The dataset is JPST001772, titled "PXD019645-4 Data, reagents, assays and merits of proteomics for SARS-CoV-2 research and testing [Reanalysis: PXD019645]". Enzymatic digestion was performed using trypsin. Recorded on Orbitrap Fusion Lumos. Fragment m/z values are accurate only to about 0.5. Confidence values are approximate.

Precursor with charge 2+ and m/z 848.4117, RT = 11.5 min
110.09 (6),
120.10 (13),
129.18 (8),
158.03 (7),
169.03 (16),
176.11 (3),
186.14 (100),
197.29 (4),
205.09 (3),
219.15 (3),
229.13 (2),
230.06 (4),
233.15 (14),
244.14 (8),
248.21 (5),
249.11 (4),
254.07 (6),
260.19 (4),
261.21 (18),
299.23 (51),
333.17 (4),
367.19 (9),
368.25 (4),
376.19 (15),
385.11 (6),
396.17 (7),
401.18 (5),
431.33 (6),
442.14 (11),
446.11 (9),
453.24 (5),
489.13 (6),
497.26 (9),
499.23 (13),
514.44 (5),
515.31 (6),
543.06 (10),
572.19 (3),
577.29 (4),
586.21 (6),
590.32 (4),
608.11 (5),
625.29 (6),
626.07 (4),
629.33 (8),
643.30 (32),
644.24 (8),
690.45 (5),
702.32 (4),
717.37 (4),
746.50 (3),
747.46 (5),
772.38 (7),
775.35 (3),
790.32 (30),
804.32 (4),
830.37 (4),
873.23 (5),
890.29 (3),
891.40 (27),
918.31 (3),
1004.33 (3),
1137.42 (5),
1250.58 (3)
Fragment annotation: 248.21 [y2]; 385.11 [y3]; 442.14 [y4]; 499.23 [y5]; 586.21 [y6]; 643.30 [y7]; 790.32 [y8]; 891.40 [y9]; 1137.42 [y11]; 1250.58 [y12]; 186.14 [b2]; 299.23 [b3]; 446.11 [b4]; 129.18 [y1-H2O]; 230.06 [y2-H2O]; 367.19 [y3-H2O]; 625.29 [y7-H2O]; 772.38 [y8-H2O]; 1004.33 [y10-H2O]; 169.03 [b2-NH3]; 158.03 [a2]; 110.09 [H immonium]; 120.10 [F immonium]; 644.24 [y7 iso1]
Match: GQIFLDMTFGSGGHTK
Posterior probability: 0.99
Modifications: none | Theoretical neutral mass: 1694.8086 Da | Precursor error: +0.1 ppm | Share of listed intensity explained: 64% | Cleavages seen: 12 of 15 | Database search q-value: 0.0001